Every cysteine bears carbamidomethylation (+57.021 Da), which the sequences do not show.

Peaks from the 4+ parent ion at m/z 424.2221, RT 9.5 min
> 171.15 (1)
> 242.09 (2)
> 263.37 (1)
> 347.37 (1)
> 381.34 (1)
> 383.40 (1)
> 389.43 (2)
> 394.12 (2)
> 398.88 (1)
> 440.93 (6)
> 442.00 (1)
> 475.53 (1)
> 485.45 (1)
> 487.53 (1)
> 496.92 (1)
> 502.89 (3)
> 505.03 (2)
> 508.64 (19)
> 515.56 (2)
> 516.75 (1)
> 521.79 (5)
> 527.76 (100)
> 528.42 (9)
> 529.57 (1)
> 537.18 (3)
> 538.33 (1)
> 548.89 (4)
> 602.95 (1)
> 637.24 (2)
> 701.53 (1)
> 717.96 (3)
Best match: LRKEIHDHM[Oxidation]EQ[Deamidated]LK [leaning]
Observed mass: 1692.859 Da
Peak identities: b8++ (515.56), y8++ or y12+++ (527.76), b11++ (717.96)

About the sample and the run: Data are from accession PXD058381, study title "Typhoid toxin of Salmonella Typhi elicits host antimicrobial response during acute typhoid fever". The biological material was derived from Homo sapiens. Plasma immunodepleted of 14 abundant proteins (MARS-14), acetone precipitated, S-Trap trypsin digestion; nanoLC (125 min gradient, C18) on Orbitrap Elite, label-free quantification with MaxQuant. Experimental condition: material: blood plasma, immunodepleted of 14 abundant proteins. Cleavage enzyme: trypsin. Mass spectrometer LTQ Orbitrap Elite, fragmentation CID. Low-resolution MS/MS; allow 0.5 m/z on fragment masses.